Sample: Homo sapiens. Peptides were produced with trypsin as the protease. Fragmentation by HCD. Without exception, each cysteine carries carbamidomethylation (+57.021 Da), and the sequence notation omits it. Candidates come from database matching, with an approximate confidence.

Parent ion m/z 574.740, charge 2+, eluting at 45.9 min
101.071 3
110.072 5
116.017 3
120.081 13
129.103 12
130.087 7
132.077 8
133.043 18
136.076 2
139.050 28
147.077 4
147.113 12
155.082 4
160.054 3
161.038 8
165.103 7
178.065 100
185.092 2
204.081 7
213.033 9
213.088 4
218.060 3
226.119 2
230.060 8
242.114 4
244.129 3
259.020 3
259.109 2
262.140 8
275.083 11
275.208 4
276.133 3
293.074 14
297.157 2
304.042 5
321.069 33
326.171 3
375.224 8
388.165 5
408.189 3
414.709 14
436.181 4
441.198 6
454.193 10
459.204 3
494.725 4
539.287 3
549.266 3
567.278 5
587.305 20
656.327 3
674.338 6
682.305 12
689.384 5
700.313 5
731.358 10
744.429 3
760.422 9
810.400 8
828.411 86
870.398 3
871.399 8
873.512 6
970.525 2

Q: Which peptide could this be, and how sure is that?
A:
1. CCPGSPDIDK (99%)

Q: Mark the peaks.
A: 129.103: y1-18, 130.087: y1-17, 133.043: a1, 147.113: y1, 155.082: internal PG, 185.092: internal SP, 213.088: internal PD, 242.114: internal PGS, 244.129: y2-18, 262.140: y2, 293.074: a2, 321.069: b2, 326.171: internal PDI, 375.224: y3, 414.709: y8^2, 441.198: internal PDID, 454.193: internal PGSPD, 494.725: y9^2, 567.278: internal PGSPDI, 587.305: y5, 656.327: y6-18, 674.338: y6, 731.358: y7, 810.400: y8-18, 828.411: y8

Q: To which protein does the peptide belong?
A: Epithelial splicing regulatory protein 1 (ESRP1, Q6NXG1), residues 146 to 155.

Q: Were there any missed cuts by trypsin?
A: Missed cleavages: none.